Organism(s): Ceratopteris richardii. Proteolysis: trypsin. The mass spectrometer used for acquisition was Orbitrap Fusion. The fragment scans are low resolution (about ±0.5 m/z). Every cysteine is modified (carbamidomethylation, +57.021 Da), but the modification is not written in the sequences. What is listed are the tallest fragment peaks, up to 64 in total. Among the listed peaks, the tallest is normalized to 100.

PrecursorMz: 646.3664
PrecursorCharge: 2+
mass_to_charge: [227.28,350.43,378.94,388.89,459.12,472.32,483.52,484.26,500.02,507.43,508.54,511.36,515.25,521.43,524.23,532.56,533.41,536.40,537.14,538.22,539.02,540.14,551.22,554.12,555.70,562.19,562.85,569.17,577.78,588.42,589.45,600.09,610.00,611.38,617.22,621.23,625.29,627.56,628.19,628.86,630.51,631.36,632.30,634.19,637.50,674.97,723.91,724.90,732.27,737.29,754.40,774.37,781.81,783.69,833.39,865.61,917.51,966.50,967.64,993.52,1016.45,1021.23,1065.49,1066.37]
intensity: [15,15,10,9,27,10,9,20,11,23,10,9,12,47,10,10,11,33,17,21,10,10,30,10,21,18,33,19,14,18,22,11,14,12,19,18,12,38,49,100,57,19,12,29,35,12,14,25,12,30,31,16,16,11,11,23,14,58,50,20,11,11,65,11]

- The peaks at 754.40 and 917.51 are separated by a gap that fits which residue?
  With a residue mass of 163.06, tyrosine (Y) matches the gap of 163.11.

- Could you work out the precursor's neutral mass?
  (m/z − 1.00728) × 2 = 1290.718 Da.

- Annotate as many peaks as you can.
  538.22 (y4); 737.29 (y6); 966.50 (y8); 1065.49 (y9); 533.41 (y9²⁺); 227.28 (b2); 754.40 (b7); 917.51 (b8); 1016.45 (b9); 637.50 (precursor-H2O²⁺); 539.02 (y4 isotope); 1066.37 (y9 isotope)

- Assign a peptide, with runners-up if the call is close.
  #1 LIVTQAQYVEK (confidence 0.99)

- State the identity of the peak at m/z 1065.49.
  The peak at m/z 1065.49 is y9: the last 9 residues (VTQAQYVEK), charge 1+.